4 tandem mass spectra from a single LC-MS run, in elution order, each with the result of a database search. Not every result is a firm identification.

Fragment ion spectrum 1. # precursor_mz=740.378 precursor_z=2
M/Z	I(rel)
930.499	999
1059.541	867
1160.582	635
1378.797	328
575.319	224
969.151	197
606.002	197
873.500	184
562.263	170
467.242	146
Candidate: VGYTEGGQLTEAVR - 0.90
Theoretical neutral mass: 1478.7365 Da
Intensity explained: 69%
Specificity: one end was not made by the enzyme
Order not fixed by the main ion series: V1-Y3, G6-L9, T10-R14
Explained peaks: 575.32: y5, 930.50: y9, 1059.54: y10 +E, 1160.58: y11 +T

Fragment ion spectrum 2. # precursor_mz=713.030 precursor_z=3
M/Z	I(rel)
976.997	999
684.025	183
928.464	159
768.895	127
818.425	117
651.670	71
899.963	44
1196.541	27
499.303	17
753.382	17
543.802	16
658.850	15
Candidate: SPPGYVGYTEGGQLTEAVRR - 0.90
Theoretical neutral mass: 2136.0600 Da
Intensity explained: 86%
Specificity: one end was not made by the enzyme
Order not fixed by the main ion series: S1-P2, G7-Y8, T9-E10, G11-R20
Explained peaks: 543.80: y10(2+), 658.85: y12(2+) +TE, 768.90: y14(2+) +GY, 818.43: y15(2+) +V, 899.96: y16(2+) +Y, 928.46: y17(2+) +G, 977.00: y18(2+) +P, 651.67: y18(3+)

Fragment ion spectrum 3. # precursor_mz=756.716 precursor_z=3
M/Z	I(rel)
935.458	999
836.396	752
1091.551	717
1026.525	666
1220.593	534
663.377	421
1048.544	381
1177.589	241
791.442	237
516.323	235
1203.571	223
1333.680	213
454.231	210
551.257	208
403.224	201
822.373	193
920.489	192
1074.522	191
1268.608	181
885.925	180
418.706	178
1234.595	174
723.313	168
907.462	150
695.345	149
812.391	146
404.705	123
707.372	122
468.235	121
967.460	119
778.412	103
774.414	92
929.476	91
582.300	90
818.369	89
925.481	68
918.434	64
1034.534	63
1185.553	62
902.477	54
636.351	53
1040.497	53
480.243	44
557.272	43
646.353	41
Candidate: LGEHNID[Carbamidomethyl]VLEGNEQFINAAK - 0.60; alternatively LGEH[Carbamidomethyl]NIDVLEGNEQFINAAK - 0.05
Explained peaks for the leading candidate: 403.22: y4, 516.32: y5 +I, 663.38: y6 +F, 791.44: y7 +Q, 920.49: y8 +E, 1034.53: y9 +N, 1091.55: y10 +G, 1220.59: y11 +E, 1333.68: y12 +L, 551.26: b5, 836.40: b7 +ID[Carbamidomethyl], 418.71: b7(2+), 935.46: b8 +V, 468.24: b8(2+), 1048.54: b9 +L, 1177.59: b10 +E, 1234.60: b11 +G, 646.35: y6-17, 774.41: y7-17, 902.48: y8-18, 1074.52: y10-17, 1203.57: y11-17, 907.46: y16-18(2+), 1040.50: y18-18(2+), 818.37: b7-18, 918.43: b8-17

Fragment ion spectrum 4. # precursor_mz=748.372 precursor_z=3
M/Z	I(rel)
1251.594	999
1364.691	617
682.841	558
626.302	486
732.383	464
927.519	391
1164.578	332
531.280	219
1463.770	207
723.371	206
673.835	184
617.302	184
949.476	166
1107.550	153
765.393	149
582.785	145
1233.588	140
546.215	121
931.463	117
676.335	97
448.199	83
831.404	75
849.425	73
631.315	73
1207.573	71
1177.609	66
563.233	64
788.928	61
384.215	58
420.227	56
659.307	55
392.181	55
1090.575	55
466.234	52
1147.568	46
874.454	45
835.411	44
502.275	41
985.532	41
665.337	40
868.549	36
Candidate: M[Oxidation]AAYTC[Carbamidomethyl]TSRPPISIRSEMR - 0.30
Explained peaks: no assignments

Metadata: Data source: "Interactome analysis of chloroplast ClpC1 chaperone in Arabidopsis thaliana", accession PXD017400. Sample origin: Arabidopsis thaliana. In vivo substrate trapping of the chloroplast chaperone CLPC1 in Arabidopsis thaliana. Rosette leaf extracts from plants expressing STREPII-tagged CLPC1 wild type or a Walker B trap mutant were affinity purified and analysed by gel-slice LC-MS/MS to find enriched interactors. Experimental condition: material: rosette leaf, StrepTactin affinity eluate. Digested with trypsin. Spectra were acquired on Q Exactive.